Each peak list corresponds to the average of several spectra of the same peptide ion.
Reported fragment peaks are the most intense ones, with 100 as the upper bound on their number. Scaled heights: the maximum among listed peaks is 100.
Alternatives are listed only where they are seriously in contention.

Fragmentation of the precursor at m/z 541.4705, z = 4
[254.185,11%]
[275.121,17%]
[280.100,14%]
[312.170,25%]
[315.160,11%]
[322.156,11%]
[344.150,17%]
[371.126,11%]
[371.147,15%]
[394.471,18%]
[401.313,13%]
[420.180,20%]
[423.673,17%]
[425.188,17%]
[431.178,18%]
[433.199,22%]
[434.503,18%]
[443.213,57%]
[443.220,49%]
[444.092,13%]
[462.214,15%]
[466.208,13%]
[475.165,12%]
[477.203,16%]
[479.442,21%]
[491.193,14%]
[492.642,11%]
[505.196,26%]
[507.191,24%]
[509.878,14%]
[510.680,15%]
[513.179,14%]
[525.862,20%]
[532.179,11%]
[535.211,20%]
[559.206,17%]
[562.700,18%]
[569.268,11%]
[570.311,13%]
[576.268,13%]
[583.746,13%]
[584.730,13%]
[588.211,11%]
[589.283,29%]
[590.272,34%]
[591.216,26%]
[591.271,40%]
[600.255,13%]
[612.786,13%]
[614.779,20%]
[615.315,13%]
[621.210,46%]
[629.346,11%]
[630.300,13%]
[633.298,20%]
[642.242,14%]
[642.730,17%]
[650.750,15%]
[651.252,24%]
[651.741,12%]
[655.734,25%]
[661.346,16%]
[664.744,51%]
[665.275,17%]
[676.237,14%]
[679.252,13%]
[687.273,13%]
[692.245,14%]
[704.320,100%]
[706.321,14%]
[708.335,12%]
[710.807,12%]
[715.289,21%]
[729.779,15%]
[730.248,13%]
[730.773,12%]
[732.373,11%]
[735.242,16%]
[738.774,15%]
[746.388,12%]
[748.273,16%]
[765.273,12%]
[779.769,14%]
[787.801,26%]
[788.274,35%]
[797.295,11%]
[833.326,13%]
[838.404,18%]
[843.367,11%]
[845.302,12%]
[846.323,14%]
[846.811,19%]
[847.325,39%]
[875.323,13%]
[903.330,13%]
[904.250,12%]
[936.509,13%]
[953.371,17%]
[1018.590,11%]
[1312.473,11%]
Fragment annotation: 312.170: y2; 443.220: y3; 590.272: y4; 704.320: y5; 431.178: y10 3+; 621.210: b5; 735.242: b6; 505.196: b8 2+; 562.700: b9 2+; 591.216: b10 2+; 394.471: b10 3+; 664.744: b11 2+; 730.248: b12 2+; 687.273: y5-NH3; 344.150: y5-NH3 2+; 655.734: b11-H2O 2+
Proposed sequence: C[Carbamidomethyl]AHHN[Deamidated]NHHDGFMNFMHR
Probability correct: 0.65
Lower-ranked matches: C[Carbamidomethyl]AHHNN[Deamidated]HHDGFMNFMHR (0.35)
Positional isomers that this scan does not fully resolve.
Taxon: Zea mays

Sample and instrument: Taxon: Zea mays. Fragmented by CID.